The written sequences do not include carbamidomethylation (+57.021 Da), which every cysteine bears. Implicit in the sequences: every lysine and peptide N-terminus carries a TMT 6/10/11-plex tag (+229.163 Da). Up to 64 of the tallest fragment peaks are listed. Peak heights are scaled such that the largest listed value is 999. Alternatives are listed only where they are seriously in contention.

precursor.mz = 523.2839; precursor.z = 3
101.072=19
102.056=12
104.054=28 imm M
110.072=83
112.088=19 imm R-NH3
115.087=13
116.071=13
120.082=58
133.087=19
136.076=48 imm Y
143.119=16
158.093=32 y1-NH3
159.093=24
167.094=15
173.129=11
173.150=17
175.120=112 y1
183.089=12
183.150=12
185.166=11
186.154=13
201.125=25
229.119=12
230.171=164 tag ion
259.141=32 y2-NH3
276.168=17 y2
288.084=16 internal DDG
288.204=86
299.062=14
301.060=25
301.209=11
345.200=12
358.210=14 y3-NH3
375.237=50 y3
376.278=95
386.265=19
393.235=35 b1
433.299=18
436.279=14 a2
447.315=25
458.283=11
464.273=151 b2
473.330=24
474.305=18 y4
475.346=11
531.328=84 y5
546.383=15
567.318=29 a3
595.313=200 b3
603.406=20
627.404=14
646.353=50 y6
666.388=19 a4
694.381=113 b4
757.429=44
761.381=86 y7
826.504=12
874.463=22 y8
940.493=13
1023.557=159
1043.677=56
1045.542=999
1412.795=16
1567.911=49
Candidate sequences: {"YAMVIDDGVVTR": 0.99}
PTMs: only the fixed ones
Precursor error: +1.3 ppm
Explained intensity: 39%
Bond coverage: 11 of 11
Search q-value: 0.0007

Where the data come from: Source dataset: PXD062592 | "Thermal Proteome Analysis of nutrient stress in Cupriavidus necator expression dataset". Organism: Cupriavidus necator H16. Conditions of this sample: strain: H16; material: cells. Enzyme: trypsin. Measurements were performed with Q Exactive as the instrument. The peak lists were processed by MaxQuant, which moves fragments of known charge to their 1+ m/z.